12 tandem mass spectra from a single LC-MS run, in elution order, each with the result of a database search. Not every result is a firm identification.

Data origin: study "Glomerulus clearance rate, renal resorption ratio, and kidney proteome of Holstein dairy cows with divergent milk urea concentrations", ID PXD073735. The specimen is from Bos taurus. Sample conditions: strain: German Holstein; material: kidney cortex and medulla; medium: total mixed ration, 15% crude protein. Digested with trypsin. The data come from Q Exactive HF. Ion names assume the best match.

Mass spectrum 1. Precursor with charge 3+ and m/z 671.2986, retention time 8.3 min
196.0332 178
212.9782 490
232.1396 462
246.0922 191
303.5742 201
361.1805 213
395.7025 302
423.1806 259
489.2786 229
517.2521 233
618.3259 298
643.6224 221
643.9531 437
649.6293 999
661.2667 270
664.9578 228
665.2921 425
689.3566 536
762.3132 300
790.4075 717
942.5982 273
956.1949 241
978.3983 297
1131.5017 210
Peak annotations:
- y2, 232.1396
- y3, 361.1805
- y4, 489.2786
- y5, 618.3259
- y6, 689.3566
- y7, 790.4075
- y7++, 395.7025
- y9++, 517.2521
- b5, 661.2667
- b6, 762.3132
- b8, 978.3983
- y10-NH3, 1131.5017
- b7-H2O++, 423.1806
- precursor-CH4SO+++, 649.6293
- precursor-H2O+++, 664.9578
- precursor-NH3+++, 665.2921
Likeliest peptide: RM(+15.99)QNDTTDNETAEKEGR with an M+1 precursor (99%)
Share of listed intensity explained: 73%
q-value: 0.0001
Order not shown by the fragments: R1-D5, T7-D8, N9-E10, G16-R17

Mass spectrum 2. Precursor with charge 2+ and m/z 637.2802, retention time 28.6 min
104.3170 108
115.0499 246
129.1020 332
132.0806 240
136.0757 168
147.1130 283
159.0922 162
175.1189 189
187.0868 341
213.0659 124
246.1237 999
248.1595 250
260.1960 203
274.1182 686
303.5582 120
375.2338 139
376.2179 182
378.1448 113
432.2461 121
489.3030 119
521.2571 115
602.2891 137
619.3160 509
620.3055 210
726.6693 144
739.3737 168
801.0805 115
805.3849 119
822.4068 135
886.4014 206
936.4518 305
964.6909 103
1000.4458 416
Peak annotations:
- y1, 147.1130
- y2, 248.1595
- y3, 376.2179
- y4, 489.3030
- y6, 739.3737
- y7, 886.4014
- y8, 1000.4458
- b2, 274.1182
- y1-H2O, 129.1020
- y7-CH4SO, 822.4068
- y8-CH4SO, 936.4518
- a2, 246.1237
- imm W, 159.0922
Likeliest peptide: SWNM(+15.99)SM(+31.99)LQTK (90%)
Share of listed intensity explained: 54%
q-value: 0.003
Order not shown by the fragments: S1-W2, S5-M6

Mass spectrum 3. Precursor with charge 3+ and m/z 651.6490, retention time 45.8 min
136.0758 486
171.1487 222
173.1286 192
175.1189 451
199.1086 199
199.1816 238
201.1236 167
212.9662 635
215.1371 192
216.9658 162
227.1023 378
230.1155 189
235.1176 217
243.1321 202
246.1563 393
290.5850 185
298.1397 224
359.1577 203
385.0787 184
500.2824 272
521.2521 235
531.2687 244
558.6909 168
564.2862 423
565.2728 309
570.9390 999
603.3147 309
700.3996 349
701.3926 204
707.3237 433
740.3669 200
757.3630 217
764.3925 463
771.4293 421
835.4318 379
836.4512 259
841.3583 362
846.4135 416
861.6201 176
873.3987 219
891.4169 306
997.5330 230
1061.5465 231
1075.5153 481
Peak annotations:
- y1, 175.1189
- y4, 564.2862
- y6, 764.3925
- y7, 835.4318
- y9, 1061.5465
- y9++, 531.2687
- b5, 521.2521
- b6, 707.3237
- b8, 891.4169
- y4-CH4SO, 500.2824
- y6-CH4SO, 700.3996
- y9-CH4SO, 997.5330
- b8-H2O, 873.3987
- internal PEA, 298.1397
Likeliest peptide: SAPHQWPSPEASIELM(+15.99)R with an M+1 precursor (90%)
Share of listed intensity explained: 33%
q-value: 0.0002
Order not shown by the fragments: S1-Q5, P7-S8, P9-E10, S12-I13, E14-M16

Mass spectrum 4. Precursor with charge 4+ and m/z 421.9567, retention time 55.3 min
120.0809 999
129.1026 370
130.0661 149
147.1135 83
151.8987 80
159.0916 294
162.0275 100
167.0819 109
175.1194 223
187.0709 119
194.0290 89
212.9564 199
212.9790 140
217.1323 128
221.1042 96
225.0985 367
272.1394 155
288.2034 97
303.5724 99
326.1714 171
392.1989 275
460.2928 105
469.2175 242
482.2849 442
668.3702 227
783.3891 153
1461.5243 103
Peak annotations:
- y1, 175.1194
- y2, 288.2034
- y4, 482.2849
- y5, 668.3702
- y6, 783.3891
- y6++, 392.1989
- b2, 225.0985
- b4, 469.2175
- y5-NH3++, 326.1714
- internal EG, 187.0709
- imm F, 120.0809
- imm W, 159.0916
Likeliest peptide: SHPFFEGVDWGHIR with an M+1 precursor (99%)
Share of listed intensity explained: 64%
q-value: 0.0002
Order not shown by the fragments: S1-H2, P3-F4, F5-V8, G11-H12

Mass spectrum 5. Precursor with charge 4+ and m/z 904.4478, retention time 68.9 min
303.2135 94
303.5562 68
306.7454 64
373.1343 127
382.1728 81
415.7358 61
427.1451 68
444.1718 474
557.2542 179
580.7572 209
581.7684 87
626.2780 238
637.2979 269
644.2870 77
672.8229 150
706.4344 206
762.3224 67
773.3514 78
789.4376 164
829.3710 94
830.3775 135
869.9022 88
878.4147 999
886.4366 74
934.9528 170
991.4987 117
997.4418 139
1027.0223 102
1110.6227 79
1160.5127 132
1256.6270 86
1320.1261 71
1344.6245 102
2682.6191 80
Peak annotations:
- y2, 303.2135
- y11, 1256.6270
- y16++, 878.4147
- y17++, 934.9528
- y18++, 991.4987
- y19++, 1027.0223
- y16-NH3++, 869.9022
- internal DAEG, 373.1343
Likeliest peptide: ASKSPEEGAETPVYLALLPSDAEGPHGEFISEKR with an M+3 precursor (60%)

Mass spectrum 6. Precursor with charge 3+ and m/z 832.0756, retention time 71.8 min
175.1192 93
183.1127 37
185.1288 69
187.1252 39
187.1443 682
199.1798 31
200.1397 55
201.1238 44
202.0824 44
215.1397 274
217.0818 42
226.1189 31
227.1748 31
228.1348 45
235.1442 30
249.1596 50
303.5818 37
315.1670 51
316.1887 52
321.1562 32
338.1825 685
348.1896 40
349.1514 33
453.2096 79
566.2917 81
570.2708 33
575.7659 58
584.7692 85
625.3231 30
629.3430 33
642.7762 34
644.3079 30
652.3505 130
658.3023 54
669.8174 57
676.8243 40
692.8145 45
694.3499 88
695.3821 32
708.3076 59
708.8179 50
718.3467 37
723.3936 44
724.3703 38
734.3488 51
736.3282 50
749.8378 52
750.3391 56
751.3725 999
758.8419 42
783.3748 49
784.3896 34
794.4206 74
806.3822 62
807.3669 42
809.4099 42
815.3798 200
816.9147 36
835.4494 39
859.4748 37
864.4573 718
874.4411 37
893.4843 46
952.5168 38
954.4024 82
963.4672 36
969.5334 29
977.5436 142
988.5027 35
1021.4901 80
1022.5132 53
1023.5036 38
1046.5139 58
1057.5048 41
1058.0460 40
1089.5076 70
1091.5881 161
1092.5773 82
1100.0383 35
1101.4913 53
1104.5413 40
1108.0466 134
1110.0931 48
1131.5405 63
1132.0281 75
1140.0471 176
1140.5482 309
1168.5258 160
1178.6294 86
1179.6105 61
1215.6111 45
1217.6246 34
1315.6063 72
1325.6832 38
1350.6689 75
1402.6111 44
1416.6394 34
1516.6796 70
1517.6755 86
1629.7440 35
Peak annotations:
- y1, 175.1192
- y2, 338.1825
- y3, 453.2096
- y4, 566.2917
- y5, 694.3499
- y6, 751.3725
- y7, 864.4573
- y8, 977.5436
- y9, 1091.5881
- y10, 1178.6294
- y11, 1325.6832
- y18++, 1089.5076
- y19++, 1140.0471
- b2, 215.1397
- b3, 316.1887
- b9, 1021.4901
- b10, 1168.5258
- b10++, 584.7692
- b11, 1315.6063
- b11++, 658.3023
- b12, 1402.6111
- b13, 1516.6796
- b13++, 758.8419
- b14, 1629.7440
- b14++, 815.3798
- y2-NH3, 321.1562
- y6-NH3, 734.3488
- y16-H2O++, 963.4672
- y19-CH4SO++, 1108.0466
- y19-NH3++, 1131.5405
- b10-H2O++, 575.7659
- b12-H2O++, 692.8145
- b13-H2O++, 749.8378
- b13-NH3++, 750.3391
- b14-H2O++, 806.3822
- a2, 187.1443
- internal LI-CO, 199.1798
- internal NL-CO, 200.1397
- internal SN, 202.0824
- internal LI, 227.1748
- internal NL, 228.1348
- internal SNL, 315.1670
- internal FSN, 349.1514
- y19++ isotope, 1140.5482
- b13 isotope, 1517.6755
Likeliest peptide: TLTSFERDAM(+15.99)FSNLIGQLDYR with an M+1 precursor (99%)
Share of listed intensity explained: 72%
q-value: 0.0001
Order not shown by the fragments: T1-L2, S4-A9

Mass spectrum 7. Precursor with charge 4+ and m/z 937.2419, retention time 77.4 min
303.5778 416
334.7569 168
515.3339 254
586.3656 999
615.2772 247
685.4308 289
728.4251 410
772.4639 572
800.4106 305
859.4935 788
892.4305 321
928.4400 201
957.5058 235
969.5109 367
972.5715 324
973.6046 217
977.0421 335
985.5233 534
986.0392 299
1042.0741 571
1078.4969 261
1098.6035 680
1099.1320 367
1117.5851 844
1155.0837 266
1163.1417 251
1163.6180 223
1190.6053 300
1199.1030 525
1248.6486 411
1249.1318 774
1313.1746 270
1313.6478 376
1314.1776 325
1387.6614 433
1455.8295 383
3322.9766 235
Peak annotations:
- y4, 515.3339
- y5, 586.3656
- y6, 685.4308
- y7, 772.4639
- y8, 859.4935
- y9, 972.5715
- y11, 1248.6486
- b22++, 1199.1030
- b24++, 1313.1746
- b33+++, 1190.6053
- b16-NH3++, 892.4305
- b21-NH3++, 1155.0837
Likeliest peptide: ELATLQQQSPEHSLTHPELSVAVEM(+15.99)LSSVALINR with an M+2 precursor (80%)

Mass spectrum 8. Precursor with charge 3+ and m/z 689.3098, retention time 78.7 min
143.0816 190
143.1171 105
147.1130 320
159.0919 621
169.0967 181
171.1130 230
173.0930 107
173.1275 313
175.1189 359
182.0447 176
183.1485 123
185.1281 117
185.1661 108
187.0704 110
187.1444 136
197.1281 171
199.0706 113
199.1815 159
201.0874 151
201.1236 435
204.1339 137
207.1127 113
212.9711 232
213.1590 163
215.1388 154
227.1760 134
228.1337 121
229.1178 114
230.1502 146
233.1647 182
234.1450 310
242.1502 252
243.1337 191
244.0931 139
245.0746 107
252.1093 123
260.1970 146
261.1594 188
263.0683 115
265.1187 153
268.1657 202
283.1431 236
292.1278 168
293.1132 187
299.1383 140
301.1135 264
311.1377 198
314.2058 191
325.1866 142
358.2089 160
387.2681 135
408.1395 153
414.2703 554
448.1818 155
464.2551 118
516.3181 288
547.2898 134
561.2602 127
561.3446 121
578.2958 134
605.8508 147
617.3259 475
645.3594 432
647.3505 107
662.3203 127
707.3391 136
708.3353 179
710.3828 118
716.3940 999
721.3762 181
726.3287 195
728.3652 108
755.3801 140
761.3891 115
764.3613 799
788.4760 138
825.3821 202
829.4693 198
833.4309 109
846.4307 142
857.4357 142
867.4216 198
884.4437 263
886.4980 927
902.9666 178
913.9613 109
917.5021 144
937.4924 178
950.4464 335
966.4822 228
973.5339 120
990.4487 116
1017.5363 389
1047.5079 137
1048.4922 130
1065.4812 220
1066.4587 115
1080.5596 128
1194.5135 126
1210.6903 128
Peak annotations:
- y1, 147.1130
- y2, 234.1450
- y4, 464.2551
- y5, 578.2958
- y6, 707.3391
- y7, 764.3613
- y8, 950.4464
- y9, 1065.4812
- y10, 1194.5135
- b3, 301.1135
- b4, 448.1818
- b5, 561.2602
- b6, 708.3353
- imm W, 159.0919
Likeliest peptide: GDQFLFYEDWGENMVSK with an M+1 precursor (99%)
Share of listed intensity explained: 19%
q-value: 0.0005
Order not shown by the fragments: G1-Q3, M14-V15

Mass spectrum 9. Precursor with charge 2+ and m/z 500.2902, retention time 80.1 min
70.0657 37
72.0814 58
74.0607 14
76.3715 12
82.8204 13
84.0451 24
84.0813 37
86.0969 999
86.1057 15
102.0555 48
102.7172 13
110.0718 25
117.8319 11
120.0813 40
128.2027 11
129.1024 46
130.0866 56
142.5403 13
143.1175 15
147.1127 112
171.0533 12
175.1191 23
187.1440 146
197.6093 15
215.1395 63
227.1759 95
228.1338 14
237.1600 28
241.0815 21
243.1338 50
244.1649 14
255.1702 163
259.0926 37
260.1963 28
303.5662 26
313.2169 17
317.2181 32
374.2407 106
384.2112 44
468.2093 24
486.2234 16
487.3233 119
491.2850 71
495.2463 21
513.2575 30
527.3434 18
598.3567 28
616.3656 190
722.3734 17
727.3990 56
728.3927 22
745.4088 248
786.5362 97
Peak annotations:
- y1, 147.1127
- y2, 260.1963
- y3, 317.2181
- y4, 374.2407
- y5, 487.3233
- y5++, 244.1649
- y6, 616.3656
- y7, 745.4088
- b2, 255.1702
- b3, 384.2112
- b4, 513.2575
- y1-H2O, 129.1024
- y1-NH3, 130.0866
- y6-H2O, 598.3567
- y7-H2O, 727.3990
- b2-H2O, 237.1600
- b4-H2O, 495.2463
- b7-H2O, 722.3734
- a2, 227.1759
- precursor-H2O++, 491.2850
- internal LE-CO, 215.1395
- internal LGG, 228.1338
- internal EE-H2O, 241.0815
- internal LE, 243.1338
- internal EE, 259.0926
- imm E-H2O, 84.0451
- imm K-NH3, 84.0813
- imm L/I, 86.0969
- imm E, 102.0555
Likeliest peptide: (+27.99)-LLEELGGIK (75%)

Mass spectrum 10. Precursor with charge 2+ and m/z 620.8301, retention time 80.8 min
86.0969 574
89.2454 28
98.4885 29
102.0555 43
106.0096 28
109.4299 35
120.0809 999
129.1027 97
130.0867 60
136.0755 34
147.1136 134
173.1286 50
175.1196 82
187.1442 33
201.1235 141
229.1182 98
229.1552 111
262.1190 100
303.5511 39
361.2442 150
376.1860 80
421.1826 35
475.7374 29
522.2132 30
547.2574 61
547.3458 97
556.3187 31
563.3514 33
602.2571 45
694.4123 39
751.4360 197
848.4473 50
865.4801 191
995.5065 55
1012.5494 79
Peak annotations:
- y1, 147.1136
- y3, 361.2442
- y5, 547.3458
- y6, 694.4123
- y7, 751.4360
- y8, 865.4801
- y9, 1012.5494
- b2, 229.1182
- b3, 376.1860
- b5, 547.2574
- y1-H2O, 129.1027
- y1-NH3, 130.0867
- y8-NH3, 848.4473
- a2, 201.1235
- internal FN, 262.1190
- imm L/I, 86.0969
- imm F, 120.0809
Likeliest peptide: (+27.99)-SIFNGFSVTLK (85%)
Share of listed intensity explained: 80%
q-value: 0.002
Order not shown by the fragments: S1-I2, S7-V8, T9-L10

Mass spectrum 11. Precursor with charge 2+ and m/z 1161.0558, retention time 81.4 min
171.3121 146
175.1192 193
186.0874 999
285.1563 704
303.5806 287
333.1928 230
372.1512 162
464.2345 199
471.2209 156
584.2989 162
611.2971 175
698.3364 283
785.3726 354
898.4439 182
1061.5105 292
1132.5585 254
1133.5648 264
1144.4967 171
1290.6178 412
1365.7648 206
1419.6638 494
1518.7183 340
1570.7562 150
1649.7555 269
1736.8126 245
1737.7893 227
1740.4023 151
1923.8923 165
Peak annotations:
- y2, 333.1928
- y3, 464.2345
- y4, 611.2971
- y5, 698.3364
- y6, 785.3726
- y7, 898.4439
- y8, 1061.5105
- y9, 1132.5585
- y11, 1290.6178
- y12, 1419.6638
- y13, 1518.7183
- y14, 1649.7555
- y15, 1736.8126
- b2, 186.0874
- b3, 285.1563
- b6, 584.2989
- y9 isotope, 1133.5648
Likeliest peptide: GQVIDASMVEGTAYLSSFMWK with an M+1 precursor (99%)
Share of listed intensity explained: 74%
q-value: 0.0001
Order not shown by the fragments: G1-Q2, I4-A6, G11-T12, W20-K21

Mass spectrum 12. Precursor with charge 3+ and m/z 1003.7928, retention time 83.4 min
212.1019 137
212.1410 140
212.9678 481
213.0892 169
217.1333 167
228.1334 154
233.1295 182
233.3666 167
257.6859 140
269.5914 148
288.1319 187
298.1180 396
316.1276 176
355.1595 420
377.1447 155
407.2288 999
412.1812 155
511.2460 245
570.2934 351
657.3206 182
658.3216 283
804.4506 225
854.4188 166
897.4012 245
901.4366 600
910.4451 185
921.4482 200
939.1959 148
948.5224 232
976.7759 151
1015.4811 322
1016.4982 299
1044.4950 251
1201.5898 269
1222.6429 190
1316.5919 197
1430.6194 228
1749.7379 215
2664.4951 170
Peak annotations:
- y3, 407.2288
- y4, 570.2934
- y5, 657.3206
- y7, 901.4366
- y8, 1015.4811
- y9, 1201.5898
- y10, 1316.5919
- y11, 1430.6194
- y14, 1749.7379
- b2, 316.1276
- b9, 897.4012
- b10, 1044.4950
- b2-H2O, 298.1180
- a2, 288.1319
- internal NP, 212.1019
- internal PGAE, 355.1595
- internal DFN, 377.1447
- internal PGAEG, 412.1812
- internal PGAEGV, 511.2460
- y5 isotope, 658.3216
Likeliest peptide: EWAPGAEGVFLTGDFNDWNPFSYPYK with an M+2 precursor (90%)
Share of listed intensity explained: 62%
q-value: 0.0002
Order not shown by the fragments: E1-W2, A3-V9, L11-T12, G13-F15, P20-F21, P24-K26